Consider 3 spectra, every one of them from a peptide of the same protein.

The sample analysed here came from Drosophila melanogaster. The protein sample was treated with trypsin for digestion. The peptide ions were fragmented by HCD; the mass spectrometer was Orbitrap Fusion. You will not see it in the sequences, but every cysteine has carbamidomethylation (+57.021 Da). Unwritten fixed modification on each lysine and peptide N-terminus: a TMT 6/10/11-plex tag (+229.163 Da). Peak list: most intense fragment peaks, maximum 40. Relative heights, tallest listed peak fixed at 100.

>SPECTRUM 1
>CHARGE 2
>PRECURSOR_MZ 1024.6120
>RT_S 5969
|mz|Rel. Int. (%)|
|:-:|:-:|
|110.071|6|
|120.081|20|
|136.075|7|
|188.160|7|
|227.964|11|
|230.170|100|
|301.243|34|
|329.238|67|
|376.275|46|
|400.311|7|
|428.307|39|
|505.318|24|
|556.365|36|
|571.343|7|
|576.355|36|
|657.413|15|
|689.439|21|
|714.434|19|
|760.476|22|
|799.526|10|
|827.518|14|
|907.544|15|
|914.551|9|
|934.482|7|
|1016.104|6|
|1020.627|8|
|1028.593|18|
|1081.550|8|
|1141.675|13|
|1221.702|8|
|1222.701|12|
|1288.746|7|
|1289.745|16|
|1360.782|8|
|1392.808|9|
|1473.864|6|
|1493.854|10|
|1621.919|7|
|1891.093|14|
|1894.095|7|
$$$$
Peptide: VVQTGLSNLFALAEK [99%]
Peak identities:
- imm F, 120.081
- intact tag, 230.170
- a1, 301.243
- b1, 329.238
- y1, 376.275
- a2, 400.311
- b2, 428.307
- y2, 505.318
- b3, 556.365
- y3, 576.355
- b4, 657.413
- y4, 689.439
- b5, 714.434
- y5, 760.476
- a6, 799.526
- b6, 827.518
- y6, 907.544
- b7, 914.551
- precursor-NH3(2+), 1016.104
- y7, 1020.627
- b8, 1028.593
- b9, 1141.675
- y9, 1221.702
- b10, 1288.746

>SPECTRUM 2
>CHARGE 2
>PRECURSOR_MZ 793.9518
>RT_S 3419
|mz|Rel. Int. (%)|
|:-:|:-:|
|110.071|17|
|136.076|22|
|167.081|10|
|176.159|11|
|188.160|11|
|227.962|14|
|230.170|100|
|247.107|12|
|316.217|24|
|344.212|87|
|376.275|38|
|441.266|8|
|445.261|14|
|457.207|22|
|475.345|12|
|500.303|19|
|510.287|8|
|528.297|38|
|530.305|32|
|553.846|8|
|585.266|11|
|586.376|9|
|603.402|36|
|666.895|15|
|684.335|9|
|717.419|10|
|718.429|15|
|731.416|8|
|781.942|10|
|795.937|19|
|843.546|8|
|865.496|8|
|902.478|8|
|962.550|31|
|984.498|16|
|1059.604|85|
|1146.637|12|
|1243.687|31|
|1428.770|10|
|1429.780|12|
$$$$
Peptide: NPSPPFDQVK [99%]
Peak identities:
- intact tag, 230.170
- a1, 316.217
- b1, 344.212
- y1, 376.275
- b2, 441.266
- int(PPFD), 457.207
- y2, 475.345
- a3, 500.303
- b3-H2O, 510.287
- b3, 528.297
- y7(2+), 530.305
- int(PPFDQ), 585.266
- y3-NH3, 586.376
- y3, 603.402
- int(PPFDQV), 684.335
- y4, 718.429
- y5, 865.496
- y6, 962.550
- b7, 984.498
- y7, 1059.604
- y8, 1146.637
- y9, 1243.687

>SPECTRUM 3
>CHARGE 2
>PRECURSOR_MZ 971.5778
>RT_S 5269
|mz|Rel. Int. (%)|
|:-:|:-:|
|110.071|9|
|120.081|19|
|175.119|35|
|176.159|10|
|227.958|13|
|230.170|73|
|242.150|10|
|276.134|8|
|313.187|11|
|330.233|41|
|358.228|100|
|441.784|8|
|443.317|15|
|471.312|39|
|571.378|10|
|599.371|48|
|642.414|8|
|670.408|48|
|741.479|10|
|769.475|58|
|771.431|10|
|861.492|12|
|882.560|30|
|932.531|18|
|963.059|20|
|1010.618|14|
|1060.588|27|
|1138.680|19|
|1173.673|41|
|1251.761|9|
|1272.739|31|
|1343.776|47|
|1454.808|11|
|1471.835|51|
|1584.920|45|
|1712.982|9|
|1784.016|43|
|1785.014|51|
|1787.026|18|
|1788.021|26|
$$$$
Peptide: QIQAVIQAGIFQQLR [99%]
Peak identities:
- imm F, 120.081
- y1, 175.119
- intact tag, 230.170
- int(IQ), 242.150
- int(FQ), 276.134
- int(IQA), 313.187
- a1, 330.233
- b1, 358.228
- a2, 443.317
- b2, 471.312
- a3, 571.378
- b3, 599.371
- a4, 642.414
- b4, 670.408
- a5, 741.479
- b5, 769.475
- y7, 861.492
- b6, 882.560
- y8, 932.531
- precursor-NH3(2+), 963.059
- b7, 1010.618
- y9, 1060.588
- b9, 1138.680
- y10, 1173.673
- b10, 1251.761
- y11, 1272.739
- y12, 1343.776
- y13-NH3, 1454.808
- y13, 1471.835
- y14, 1584.920

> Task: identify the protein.
Importin subunit alpha (Pen, P52295).

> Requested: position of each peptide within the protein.
NPSPPFDQVK (230-239), QIQAVIQAGIFQQLR (358-372), VVQTGLSNLFALAEK (429-443).

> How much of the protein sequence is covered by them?
40 of its 522 residues (8%).